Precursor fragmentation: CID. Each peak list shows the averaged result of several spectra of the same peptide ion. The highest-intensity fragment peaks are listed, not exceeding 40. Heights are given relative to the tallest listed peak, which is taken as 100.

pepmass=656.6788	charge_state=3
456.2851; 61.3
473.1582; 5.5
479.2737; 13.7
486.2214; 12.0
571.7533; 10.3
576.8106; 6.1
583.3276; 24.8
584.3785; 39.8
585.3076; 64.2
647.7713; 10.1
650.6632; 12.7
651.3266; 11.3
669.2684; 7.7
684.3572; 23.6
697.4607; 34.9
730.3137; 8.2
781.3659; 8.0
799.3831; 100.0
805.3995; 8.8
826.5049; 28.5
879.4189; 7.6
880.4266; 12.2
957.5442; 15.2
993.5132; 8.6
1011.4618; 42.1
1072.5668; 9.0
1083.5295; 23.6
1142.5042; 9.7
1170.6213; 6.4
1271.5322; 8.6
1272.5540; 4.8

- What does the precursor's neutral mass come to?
  Applying (m/z − 1.00728) × 3 yields 1967.015 Da.

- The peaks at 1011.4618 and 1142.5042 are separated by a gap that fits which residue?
  The match is methionine (M): gap 131.0424, residue mass 131.0405.

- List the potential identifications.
  RAEEVVDPDMELKPAIR
Assignment confidence: 0.99

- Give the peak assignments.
  799.38  b7+
456.29  y4+
1011.46  b9+
584.38  y5+
697.46  y6+
826.50  y7+
684.36  b6+
957.54  y8+
479.27  y8++
650.66  p-H2O+++
486.22  b4+
571.75  b10++
1142.50  b10+
1072.57  y9+
1271.53  b11+
781.37  b7-H2O+
879.42  b8-NH3+
473.16  int. PDME
1272.55  b11+ isotope

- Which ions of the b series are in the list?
  b4, b6, b7, b9, b10 and b11.